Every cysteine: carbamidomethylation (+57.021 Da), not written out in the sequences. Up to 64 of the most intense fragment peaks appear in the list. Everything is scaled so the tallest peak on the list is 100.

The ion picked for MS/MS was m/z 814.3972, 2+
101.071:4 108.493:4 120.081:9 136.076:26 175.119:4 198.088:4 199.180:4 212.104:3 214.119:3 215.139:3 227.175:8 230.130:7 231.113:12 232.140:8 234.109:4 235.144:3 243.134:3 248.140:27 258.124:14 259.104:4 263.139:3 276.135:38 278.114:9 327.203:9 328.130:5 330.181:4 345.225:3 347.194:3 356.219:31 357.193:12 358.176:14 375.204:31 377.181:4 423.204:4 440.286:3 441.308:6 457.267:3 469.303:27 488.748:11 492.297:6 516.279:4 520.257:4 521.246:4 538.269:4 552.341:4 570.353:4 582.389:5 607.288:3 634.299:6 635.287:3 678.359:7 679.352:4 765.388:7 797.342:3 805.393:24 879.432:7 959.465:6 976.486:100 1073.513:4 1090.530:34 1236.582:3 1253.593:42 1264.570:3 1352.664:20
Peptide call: QFVYNPNSGEFLGR
Estimated probability: 99%
Modifications: none | Formula: C74H106N20O22 | Monoisotopic mass: 1626.7791 Da | Precursor mass error: +0.5 ppm | Share of listed intensity explained: 74% | From protein: Sodium/potassium-transporting ATPase subunit beta-3 (ATP1B3, P33879) | Location: 18-31 | Protein's organism: Gallus gallus | Measured neutral mass: 1626.780 Da
Fragment annotation: 101.071 -> a1, 120.081 -> imm(F), 136.076 -> imm(Y), 175.119 -> y1, 212.104 -> int(NP), 232.140 -> y2, 235.144 -> int(VY-CO), 248.140 -> a2, 258.124 -> b2-H2O, 259.104 -> int(NSG), 263.139 -> int(VY), 276.135 -> b2, 278.114 -> int(YN), 345.225 -> y3, 357.193 -> b3-H2O, 358.176 -> b3-NH3, 375.204 -> b3, 377.181 -> int(VYN), 488.748 -> y9(2+), 492.297 -> y4, 520.257 -> b4-H2O, 521.246 -> b4-NH3, 538.269 -> b4, 634.299 -> b5-H2O, 635.287 -> b5-NH3, 678.359 -> y6, 765.388 -> y7, 805.393 -> prec-H2O(2+), 879.432 -> y8, 959.465 -> y9-NH3, 976.486 -> y9, 1073.513 -> y10-NH3, 1090.530 -> y10, 1253.593 -> y11, 1352.664 -> y12

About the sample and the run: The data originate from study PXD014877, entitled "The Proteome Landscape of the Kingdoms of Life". Conditions of this sample: organism: Gallus gallus; fraction: high-pH fraction 7. Protein digestion was performed with trypsin. Fragmentation was carried out by HCD, with Q Exactive as the instrument.